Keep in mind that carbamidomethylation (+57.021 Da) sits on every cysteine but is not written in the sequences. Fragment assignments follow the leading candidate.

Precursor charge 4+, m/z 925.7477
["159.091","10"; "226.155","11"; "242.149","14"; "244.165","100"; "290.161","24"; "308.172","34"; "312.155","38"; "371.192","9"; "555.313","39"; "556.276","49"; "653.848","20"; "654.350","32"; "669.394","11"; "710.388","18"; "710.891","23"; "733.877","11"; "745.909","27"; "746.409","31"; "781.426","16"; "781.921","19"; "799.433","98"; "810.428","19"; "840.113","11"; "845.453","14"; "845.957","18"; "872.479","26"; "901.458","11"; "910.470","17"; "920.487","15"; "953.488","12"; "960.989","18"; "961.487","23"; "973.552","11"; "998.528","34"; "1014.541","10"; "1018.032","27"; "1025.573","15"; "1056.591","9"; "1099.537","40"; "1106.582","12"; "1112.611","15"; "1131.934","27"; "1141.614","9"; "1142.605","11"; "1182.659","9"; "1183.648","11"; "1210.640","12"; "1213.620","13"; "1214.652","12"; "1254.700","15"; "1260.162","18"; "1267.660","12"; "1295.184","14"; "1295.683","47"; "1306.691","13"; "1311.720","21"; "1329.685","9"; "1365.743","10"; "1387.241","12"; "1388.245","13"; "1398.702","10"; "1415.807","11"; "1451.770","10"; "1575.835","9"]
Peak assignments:
244.165: y2 +PK
555.313: y5 +PVD
799.433: y7 +PF
998.528: y9 +AQ
1182.659: y11 +AI
308.172: b3 +GIH
973.552: b9
1306.691: b12 +GFE
653.848: b12^2+
710.388: b13^2+ +L
745.909: b14^2+ +A
781.426: b15^2+ +A
845.453: b16^2+ +Q
960.989: b18^2+ +CA
840.113: b23^3+
1295.184: b24^2+ +A
1387.241: b26^2+ +IA
226.155: y2-H2O
910.470: y8-NH3
290.161: b3-H2O
242.149: internal QL
312.155: internal PVD
371.192: internal DAIA
556.276: internal PFPVD
654.350: b12^2+ 13C
710.891: b13^2+ 13C
746.409: b14^2+ 13C
781.921: b15^2+ 13C
845.957: b16^2+ 13C
961.487: b18^2+ 13C
Rank 1: GIHPIRIADGFELAAQCAIKQLDAIAQPFPVDPK
Assignment confidence: good, 90%
PTMs: only the fixed ones
Monoisotopic mass: 3698.9607 Da
Share of listed intensity explained: 60%
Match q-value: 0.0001
Observed mass: 3698.962 Da

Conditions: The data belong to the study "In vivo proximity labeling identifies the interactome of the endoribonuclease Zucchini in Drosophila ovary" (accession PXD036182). The sample comes from Drosophila melanogaster. Sample conditions: material: ovary; genotype: transgenic Zucchini-TurboID; treatment: bait: Zucchini-TurboID; extract: streptavidin-enriched biotinylated peptides. For digestion, trypsin was used. Fragmentation by HCD; spectra measured on Orbitrap Eclipse.